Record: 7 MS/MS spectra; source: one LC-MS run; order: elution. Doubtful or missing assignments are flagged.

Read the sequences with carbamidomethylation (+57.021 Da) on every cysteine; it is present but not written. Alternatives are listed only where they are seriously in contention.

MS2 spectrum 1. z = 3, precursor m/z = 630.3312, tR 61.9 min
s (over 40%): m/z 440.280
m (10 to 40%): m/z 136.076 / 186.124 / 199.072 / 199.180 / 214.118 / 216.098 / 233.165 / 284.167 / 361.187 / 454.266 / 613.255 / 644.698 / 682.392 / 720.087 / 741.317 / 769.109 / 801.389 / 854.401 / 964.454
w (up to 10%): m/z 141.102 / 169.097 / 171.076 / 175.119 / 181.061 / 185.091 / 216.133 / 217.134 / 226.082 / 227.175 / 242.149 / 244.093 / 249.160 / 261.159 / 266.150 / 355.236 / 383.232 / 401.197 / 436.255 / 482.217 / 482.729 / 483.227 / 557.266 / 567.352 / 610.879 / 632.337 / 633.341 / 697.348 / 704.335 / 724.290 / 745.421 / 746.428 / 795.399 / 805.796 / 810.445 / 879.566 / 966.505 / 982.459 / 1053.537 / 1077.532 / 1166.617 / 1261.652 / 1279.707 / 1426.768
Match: NEPSVVAIIYPFTGDHK via the M+2 peak
Posterior probability: 99%
Annotation:
  136.076 immonium Y
  216.098 a2
  226.082 b2-H2O
  244.093 b2
  284.167 y2
  401.197 y7++
  454.266 internal-PSVVA
  482.729 y8++
  483.227 y8++ iso1
  557.266 y5
  567.352 internal-PSVVAI
  697.348 b7
  704.335 y6
  801.389 y7
  964.454 y8
  1077.532 y9
  1166.617 b11-NH3
  1261.652 y11

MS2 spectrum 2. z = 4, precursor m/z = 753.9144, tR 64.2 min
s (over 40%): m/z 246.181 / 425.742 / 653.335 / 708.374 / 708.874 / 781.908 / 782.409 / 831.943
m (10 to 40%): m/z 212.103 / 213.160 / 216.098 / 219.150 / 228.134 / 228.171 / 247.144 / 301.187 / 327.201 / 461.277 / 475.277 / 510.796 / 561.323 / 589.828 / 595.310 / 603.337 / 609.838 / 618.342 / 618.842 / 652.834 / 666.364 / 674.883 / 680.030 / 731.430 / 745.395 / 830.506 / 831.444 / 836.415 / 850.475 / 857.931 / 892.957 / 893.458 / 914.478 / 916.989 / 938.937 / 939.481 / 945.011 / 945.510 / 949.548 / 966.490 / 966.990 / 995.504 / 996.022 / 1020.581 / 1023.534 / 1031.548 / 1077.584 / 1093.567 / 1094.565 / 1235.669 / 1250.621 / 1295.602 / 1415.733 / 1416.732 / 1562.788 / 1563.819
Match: KATLHDIAVATGGIVFGDDANIVKLEDVK via the M+3 peak
Posterior probability: 98%
Annotation:
  216.098 internal-TGG
  228.134 internal-GGI
  228.171 y2-H2O
  246.181 y2
  301.187 b3
  327.201 internal-NIV
  425.742 b8++
  475.277 b9++
  510.796 b10++
  561.323 b11++
  589.828 b12++
  603.337 y5
  609.838 b13-NH3++
  618.342 b13++
  618.842 b13++ iso1
  666.364 b6
  674.883 b14++
  708.374 y13++
  708.874 y13++ iso1
  731.430 y6
  781.908 y14++
  782.409 y14++ iso1
  830.506 y7
  831.444 y15++
  831.943 y15++ iso1
  850.475 b8
  945.011 y18++
  945.510 y18++ iso1
  949.548 b9
  1020.581 b10
  1235.669 b13
  1415.733 y13
  1416.732 y13 iso1
  1562.788 y14

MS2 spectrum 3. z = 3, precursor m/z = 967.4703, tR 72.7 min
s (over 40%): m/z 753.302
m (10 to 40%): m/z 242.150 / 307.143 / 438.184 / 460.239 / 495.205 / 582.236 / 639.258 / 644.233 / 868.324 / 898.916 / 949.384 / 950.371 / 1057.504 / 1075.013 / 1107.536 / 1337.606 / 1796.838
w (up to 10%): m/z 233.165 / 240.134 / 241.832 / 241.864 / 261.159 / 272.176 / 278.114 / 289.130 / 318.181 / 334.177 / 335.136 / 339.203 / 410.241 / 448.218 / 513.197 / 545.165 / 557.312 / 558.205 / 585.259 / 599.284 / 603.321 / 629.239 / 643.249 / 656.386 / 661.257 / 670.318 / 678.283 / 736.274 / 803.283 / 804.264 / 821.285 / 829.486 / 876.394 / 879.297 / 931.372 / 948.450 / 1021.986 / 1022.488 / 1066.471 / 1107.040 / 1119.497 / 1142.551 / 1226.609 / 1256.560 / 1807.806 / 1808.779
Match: IGYNPAAVAFVPISGWHGDNMLEPSEK via the M+1 peak
Posterior probability: 60%
Competing matches: IGYN[Deamidated]PAAVAFVPISGWHGDNMLEPSEK (confidence 25%)
Annotation for the first candidate:
  334.177 b3
  448.218 b4
  460.239 y4
  599.284 b6-NH3
  670.318 b7-NH3
  898.916 y16++
  948.450 y17++
  1021.986 y18++
  1022.488 y18++ iso1
  1057.504 y19++
  1107.040 y20++
  1107.536 y20++ iso1
  1119.497 y10
  1142.551 y21++
  1226.609 y23++
  1256.560 y11
  1796.838 y16

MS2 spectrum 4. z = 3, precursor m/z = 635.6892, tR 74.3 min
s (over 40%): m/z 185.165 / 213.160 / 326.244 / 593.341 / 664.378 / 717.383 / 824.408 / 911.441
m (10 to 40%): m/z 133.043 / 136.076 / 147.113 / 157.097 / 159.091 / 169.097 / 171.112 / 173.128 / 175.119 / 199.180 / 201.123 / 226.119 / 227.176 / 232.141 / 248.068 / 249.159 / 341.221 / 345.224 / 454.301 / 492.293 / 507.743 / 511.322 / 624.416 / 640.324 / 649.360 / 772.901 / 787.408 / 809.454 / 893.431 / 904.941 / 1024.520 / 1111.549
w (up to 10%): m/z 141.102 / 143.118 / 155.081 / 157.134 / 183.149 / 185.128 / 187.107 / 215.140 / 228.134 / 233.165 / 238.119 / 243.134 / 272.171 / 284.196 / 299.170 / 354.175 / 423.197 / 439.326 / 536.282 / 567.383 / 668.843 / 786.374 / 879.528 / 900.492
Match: IVLIGAGPASLSCATFLGR via the M+2 peak
Posterior probability: 99%
Annotation:
  133.043 immonium C(cam)
  141.102 internal-PA-CO
  143.118 internal-IG-CO
  155.081 internal-GP
  169.097 internal-PA
  171.112 internal-IG
  173.128 internal-SL-CO
  175.119 y1
  185.165 a2
  199.180 internal-LI-CO
  201.123 internal-SL
  213.160 b2
  226.119 internal-AGP
  227.176 internal-LI
  232.141 y2
  248.068 internal-SC
  284.196 internal-LIG
  299.170 internal-IGAG
  326.244 b3
  345.224 y3
  439.326 b4
  492.293 y4
  567.383 b6
  593.341 y5
  640.324 y12++
  664.378 y6
  668.843 y13++
  824.408 y7
  879.528 b10
  893.431 y8-H2O
  911.441 y8
  1024.520 y9
  1111.549 y10

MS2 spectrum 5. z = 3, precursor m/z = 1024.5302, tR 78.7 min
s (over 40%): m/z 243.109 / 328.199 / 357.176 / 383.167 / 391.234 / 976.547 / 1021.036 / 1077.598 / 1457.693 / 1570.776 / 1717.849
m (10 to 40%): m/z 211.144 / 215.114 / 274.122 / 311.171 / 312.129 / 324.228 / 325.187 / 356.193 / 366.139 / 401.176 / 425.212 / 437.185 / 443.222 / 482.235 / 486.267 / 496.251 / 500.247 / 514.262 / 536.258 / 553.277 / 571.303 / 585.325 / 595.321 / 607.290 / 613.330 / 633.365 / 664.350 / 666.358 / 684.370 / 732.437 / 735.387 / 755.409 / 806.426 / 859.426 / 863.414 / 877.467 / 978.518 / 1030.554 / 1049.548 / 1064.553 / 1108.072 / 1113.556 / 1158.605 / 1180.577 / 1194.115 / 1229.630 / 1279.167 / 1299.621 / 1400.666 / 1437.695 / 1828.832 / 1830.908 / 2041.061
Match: GGGALSAVAATSSPIIFIGTGEHIDDLEPFK via the M+1 peak
Posterior probability: 99%
Annotation:
  211.144 internal-PI
  215.114 a4
  243.109 b4
  324.228 internal-PII
  328.199 a5
  356.193 b5
  391.234 y3
  425.212 b6-H2O
  443.222 b6
  486.267 a7
  496.251 b7-H2O
  514.262 b7
  595.321 b8-H2O
  613.330 b8
  633.365 y5
  666.358 b9-H2O
  684.370 b9
  755.409 b10
  859.426 y15++
  863.414 y7
  1021.036 y18++
  1064.553 y19++
  1108.072 y20++
  1113.556 y9
  1158.605 y21++
  1194.115 y22++
  1229.630 y23++
  1279.167 y24++
  1299.621 y11
  1400.666 y12
  1457.693 y13
  1570.776 y14
  1717.849 y15
  1830.908 y16
  2041.061 y18

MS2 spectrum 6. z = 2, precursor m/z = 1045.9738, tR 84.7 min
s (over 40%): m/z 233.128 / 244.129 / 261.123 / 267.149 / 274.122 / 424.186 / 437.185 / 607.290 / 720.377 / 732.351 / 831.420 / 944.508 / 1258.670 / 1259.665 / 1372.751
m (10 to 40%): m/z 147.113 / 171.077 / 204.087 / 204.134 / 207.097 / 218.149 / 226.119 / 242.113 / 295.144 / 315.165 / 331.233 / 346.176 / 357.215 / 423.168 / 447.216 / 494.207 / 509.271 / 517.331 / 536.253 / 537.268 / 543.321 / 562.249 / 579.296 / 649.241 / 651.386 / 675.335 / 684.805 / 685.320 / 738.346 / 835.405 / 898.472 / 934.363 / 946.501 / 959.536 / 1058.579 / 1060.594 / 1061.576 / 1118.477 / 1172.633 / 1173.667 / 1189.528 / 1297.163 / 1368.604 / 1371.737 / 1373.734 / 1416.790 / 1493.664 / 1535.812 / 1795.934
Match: LCYVALDFEQEMATAAAST
Posterior probability: 90%
Annotation:
  207.097 y2
  274.122 b2
  437.185 b3
  536.253 b4
  579.296 a5
  607.290 b5
  720.377 b6
  835.405 b7
  1368.604 b11

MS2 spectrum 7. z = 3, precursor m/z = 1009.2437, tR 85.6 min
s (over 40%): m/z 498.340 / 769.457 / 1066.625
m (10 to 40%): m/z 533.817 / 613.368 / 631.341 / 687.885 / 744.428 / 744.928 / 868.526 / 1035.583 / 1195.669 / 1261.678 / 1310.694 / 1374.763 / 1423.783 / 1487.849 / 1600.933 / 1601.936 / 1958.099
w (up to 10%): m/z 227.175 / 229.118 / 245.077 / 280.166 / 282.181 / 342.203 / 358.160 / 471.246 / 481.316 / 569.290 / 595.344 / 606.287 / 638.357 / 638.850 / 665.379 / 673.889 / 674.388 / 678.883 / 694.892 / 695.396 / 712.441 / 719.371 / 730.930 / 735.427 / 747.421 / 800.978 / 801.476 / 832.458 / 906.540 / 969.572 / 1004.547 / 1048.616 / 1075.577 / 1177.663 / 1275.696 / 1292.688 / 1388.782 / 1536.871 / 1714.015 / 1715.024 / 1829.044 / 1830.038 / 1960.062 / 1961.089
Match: VSLAATLLHEPELLILDEPTVGVDPLLR via the M+2 peak
Posterior probability: 99%
Annotation:
  227.175 internal-LL
  229.118 internal-LD
  245.077 internal-DE
  282.181 b3-H2O
  342.203 internal-ILD
  358.160 internal-LDE
  471.246 internal-ILDE
  481.316 y4-NH3
  498.340 y4
  533.817 y10++
  569.290 internal-PTVGVD
  613.368 y5
  631.341 b12++
  678.883 b13-H2O++
  687.885 b13++
  712.441 y6
  735.427 b14-H2O++
  744.428 b14++
  744.928 b14++ iso1
  769.457 y7
  800.978 b15++
  801.476 b15++ iso1
  868.526 y8
  906.540 b9
  969.572 y9
  1035.583 b10
  1048.616 y10-H2O
  1066.625 y10
  1177.663 y11-H2O
  1195.669 y11
  1261.678 b12
  1292.688 y12-H2O
  1310.694 y12
  1374.763 b13
  1423.783 y13
  1487.849 b14
  1536.871 y14
  1600.933 b15
  1601.936 b15 iso1
  1714.015 b16
  1715.024 b16 iso1
  1829.044 b17
  1830.038 b17 iso1
  1958.099 b18

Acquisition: Organism(s): Psylliodes chrysocephalus. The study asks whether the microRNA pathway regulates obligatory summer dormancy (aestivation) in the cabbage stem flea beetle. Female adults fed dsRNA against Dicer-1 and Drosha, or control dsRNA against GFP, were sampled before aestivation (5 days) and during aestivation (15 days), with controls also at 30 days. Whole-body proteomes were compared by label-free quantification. enzyme=trypsin. Spectra from Q Exactive, fragmentation method HCD.